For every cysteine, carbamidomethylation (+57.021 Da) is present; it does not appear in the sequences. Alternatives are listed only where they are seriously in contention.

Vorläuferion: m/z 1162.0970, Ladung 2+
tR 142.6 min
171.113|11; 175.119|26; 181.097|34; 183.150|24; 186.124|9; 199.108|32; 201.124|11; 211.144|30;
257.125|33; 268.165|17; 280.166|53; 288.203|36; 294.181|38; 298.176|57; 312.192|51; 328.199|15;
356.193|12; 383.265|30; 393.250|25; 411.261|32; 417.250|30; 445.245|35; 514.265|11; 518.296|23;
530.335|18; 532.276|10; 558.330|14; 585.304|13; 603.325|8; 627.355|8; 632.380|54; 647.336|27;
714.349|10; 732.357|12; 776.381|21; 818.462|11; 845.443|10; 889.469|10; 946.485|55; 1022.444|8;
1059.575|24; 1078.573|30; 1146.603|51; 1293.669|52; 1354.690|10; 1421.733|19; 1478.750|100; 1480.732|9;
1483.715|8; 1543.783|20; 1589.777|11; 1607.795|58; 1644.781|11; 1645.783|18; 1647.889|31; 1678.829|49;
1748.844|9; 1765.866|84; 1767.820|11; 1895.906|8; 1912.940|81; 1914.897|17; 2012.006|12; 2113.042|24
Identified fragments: 175.119 y1+ +R, 288.203 y2+ +L, 417.250 y3+ +E, 518.296 y4+ +T, 647.336 y5+ +E, 776.381 y6+ +E, 889.469 y7+ +L, 946.485 y8+ +G, 1059.575 y9+ +L, 1146.603 y10+ +S, 1293.669 y11+ +F, 1421.733 y12+ +Q, 1478.750 y13+ +G, 1607.795 y14+ +E, 1678.829 y15+ +A, 1765.866 y16+ +S, 1912.940 y17+ +F, 2012.006 y18+ +V, 2113.042 y19+ +T, 211.144 b2+ +IP, 312.192 b3+ +T, 411.261 b4+ +V, 558.330 b5+ +F, 845.443 b8+ +SAE, 1589.777 y14-H2O+, 1748.844 y16-NH3+, 1895.906 y17-NH3+, 294.181 b3-H2O+, 393.250 b4-H2O+, 627.355 b6-H2O+, 183.150 a2+, 383.265 a4+, 530.335 a5+, 171.113 internal LG, 181.097 internal PT-H2O, 199.108 internal PT, 201.124 internal TV, 280.166 internal PTV-H2O, 298.176 internal PTV, 445.245 internal PTVF, 532.276 internal PTVFS
Likeliest peptide: IPTVFSAEGQFSLGLEETELR
Conf.: almost certain, 99%
Chemical formula: C104H163N25O35; Intensity explained: 78%; Protein's organism: Caenorhabditis elegans; Observed mass: 2322.179 Da

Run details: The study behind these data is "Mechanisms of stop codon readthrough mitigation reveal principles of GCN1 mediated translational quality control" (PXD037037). The study covers Caenorhabditis elegans and Homo sapiens. Protease for the digest: trypsin. Instrument and fragmentation method: Q Exactive HF, HCD.